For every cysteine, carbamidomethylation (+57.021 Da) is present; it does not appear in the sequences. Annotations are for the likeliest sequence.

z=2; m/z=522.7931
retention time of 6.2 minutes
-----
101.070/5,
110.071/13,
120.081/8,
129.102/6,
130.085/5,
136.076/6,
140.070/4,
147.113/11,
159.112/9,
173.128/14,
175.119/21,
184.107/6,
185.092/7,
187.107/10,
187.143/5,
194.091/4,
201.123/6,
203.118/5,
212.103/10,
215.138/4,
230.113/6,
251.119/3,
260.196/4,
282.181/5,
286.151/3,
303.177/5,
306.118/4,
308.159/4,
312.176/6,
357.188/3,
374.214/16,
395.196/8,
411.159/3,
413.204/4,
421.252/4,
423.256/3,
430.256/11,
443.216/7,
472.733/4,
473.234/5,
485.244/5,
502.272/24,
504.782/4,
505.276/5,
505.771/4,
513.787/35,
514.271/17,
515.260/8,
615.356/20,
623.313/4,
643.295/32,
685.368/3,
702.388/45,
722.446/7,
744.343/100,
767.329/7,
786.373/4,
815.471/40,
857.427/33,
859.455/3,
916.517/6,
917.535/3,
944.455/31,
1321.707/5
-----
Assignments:
mz,ion
101.07,a1
175.12,y1
212.10,b2-H2O
230.11,b2
286.15,y2-NH3
303.18,y2
357.19,y3-NH3
374.21,y3
413.20,b4-NH3
485.24,y4-NH3
502.27,y4
513.79,p-H2O^2
615.36,y5
685.37,y6-NH3
702.39,y6
815.47,y7
916.52,y8
Potential peptides:
1. QTLSLQAQR	0.99
Formula: C43H77N15O15
Precursor error: -0.7 ppm
Backbone bonds with an ion: 8 of 8
Observed mass: 1043.572 Da

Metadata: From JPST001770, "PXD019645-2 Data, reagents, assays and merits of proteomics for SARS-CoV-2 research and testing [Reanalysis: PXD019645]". Protein digestion was performed with trypsin. Note that the instrument was Orbitrap Fusion Lumos.